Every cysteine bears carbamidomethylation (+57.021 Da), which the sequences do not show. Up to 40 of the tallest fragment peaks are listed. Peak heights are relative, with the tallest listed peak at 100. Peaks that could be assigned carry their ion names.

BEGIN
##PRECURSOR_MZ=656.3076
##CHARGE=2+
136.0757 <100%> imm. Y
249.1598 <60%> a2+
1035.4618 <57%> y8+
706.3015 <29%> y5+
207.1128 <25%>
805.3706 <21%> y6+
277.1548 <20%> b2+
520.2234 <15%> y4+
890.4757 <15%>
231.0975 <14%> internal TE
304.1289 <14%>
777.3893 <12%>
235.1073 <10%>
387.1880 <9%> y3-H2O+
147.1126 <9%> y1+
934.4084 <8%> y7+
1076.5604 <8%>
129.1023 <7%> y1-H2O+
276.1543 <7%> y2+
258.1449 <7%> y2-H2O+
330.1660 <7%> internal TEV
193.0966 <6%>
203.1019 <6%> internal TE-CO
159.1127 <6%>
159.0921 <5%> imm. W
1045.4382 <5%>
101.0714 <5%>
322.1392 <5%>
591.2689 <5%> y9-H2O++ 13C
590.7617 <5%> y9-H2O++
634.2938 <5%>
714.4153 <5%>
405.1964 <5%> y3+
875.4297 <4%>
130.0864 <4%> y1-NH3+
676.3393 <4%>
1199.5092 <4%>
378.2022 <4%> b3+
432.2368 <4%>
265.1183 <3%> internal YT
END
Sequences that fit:
1) LYTEVWDEEK (prob. 99%)
Mods: none | Calculated monoisotopic mass: 1310.6030 Da | Mass error: -1.8 ppm | Explained intensity: 75% | Backbone bonds with an ion: 8 of 9 | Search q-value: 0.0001 | Protein: Nebulin isoform X1 (neb, A0AC58GGB3) | Residues: 182-191 | Species: Danio rerio | Precursor neutral mass: 1310.601 Da | Order not fixed by the main ion series: L1-Y2

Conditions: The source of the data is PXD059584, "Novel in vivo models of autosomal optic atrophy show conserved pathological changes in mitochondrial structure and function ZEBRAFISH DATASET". The sample was sourced from Danio rerio. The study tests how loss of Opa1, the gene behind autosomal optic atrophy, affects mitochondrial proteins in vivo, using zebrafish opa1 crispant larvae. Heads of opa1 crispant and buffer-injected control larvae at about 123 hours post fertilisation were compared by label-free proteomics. Recorded for this sample: material: larval heads. enzyme=trypsin. Instrument = Q Exactive. Note that fragments of known charge are reported as if singly charged.